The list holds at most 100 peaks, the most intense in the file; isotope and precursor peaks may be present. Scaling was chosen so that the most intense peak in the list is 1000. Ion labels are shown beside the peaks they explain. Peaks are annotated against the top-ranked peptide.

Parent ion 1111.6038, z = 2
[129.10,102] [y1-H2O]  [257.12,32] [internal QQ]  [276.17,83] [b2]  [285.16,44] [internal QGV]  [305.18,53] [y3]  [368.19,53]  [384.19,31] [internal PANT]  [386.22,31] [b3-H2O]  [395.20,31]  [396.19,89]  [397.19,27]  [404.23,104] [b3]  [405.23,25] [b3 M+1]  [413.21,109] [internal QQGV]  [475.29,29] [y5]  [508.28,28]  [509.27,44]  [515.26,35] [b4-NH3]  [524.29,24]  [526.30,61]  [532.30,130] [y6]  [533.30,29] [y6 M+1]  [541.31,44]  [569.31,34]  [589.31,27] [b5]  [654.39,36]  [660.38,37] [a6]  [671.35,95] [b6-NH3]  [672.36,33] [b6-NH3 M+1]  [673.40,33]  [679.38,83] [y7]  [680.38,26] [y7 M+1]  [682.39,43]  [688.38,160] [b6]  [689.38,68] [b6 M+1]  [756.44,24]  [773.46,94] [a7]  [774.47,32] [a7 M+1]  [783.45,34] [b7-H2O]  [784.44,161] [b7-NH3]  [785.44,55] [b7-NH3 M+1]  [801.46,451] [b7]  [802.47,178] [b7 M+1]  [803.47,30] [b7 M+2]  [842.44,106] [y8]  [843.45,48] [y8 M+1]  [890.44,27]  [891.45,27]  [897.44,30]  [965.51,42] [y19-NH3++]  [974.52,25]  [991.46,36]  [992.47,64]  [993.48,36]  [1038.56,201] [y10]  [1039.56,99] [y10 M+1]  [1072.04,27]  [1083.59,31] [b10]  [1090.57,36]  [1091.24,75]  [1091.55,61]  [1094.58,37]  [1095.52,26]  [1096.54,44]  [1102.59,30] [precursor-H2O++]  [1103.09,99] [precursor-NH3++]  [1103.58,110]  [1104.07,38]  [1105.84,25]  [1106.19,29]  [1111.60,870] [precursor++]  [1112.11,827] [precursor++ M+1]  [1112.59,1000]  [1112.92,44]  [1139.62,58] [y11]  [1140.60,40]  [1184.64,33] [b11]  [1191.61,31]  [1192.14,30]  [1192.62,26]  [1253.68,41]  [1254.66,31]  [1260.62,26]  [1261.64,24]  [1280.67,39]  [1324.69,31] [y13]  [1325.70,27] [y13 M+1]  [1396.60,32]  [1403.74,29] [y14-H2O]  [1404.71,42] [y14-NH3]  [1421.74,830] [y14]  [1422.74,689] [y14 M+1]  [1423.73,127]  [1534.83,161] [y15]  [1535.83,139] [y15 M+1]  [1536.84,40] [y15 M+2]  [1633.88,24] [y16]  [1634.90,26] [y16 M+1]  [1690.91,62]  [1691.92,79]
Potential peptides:
  FKQQGVIPANTPVYFGGLSAK	0.99
Monoisotopic mass: 2221.1895 Da; Precursor error: +1.6 ppm; Matched intensity: 70%; Bond coverage: 13 of 20; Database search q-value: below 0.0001; Protein: Beta-lactamase domain protein (Amuc_1883, B2UN86); Protein positions: 258-278; Protein's organism: Akkermansia muciniphila

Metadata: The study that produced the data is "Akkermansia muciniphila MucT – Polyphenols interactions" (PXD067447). Source species: Akkermansia muciniphila ATCC BAA-835. Sample details: strain: MucT (ATCC BAA-835); material: cells; medium: basal medium; treatment: vehicle control; time: 21 h. Proteolysis was carried out with trypsin. Run on Orbitrap Exploris 480, fragmented with HCD.